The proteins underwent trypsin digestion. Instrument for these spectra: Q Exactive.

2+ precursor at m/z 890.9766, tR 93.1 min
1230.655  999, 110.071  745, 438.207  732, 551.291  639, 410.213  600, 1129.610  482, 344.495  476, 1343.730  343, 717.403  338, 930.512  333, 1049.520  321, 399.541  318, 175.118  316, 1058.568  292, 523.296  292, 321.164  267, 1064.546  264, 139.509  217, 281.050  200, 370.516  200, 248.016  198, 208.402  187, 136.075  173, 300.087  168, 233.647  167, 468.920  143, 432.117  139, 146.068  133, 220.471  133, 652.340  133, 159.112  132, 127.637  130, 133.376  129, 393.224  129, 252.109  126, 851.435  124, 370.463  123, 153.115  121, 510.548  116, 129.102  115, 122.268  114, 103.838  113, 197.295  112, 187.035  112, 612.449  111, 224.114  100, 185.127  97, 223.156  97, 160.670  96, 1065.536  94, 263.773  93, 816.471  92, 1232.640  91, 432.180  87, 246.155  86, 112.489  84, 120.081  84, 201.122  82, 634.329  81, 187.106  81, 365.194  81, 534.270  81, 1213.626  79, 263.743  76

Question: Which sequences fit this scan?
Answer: SVNHLTAQNVPNLFAR
Certainty: 99%

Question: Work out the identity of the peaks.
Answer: y(1) 175.118, y(2) 246.155, y(3) 393.224, y(6) 717.403, y(7) 816.471, y(8) 930.512, y(9) 1058.568, y(10) 1129.610, y(11) 1230.655, y(12) 1343.730, b(2) 187.106, b(4) 438.207, b(5) 551.291, b(6) 652.340, b(8) 851.435, b(10) 1064.546, y(11)-NH3 1213.626, b(5)-NH3 534.270, b(6)-H2O 634.329, a(2) 159.112, a(4) 410.213, a(5) 523.296, internal NH-CO 224.114, internal NH 252.109, internal NHL 365.194, Imm-H 110.071, Imm-F 120.081

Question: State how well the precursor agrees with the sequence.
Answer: Taking 890.9763 as the calculated m/z, the error equals +0.4 ppm.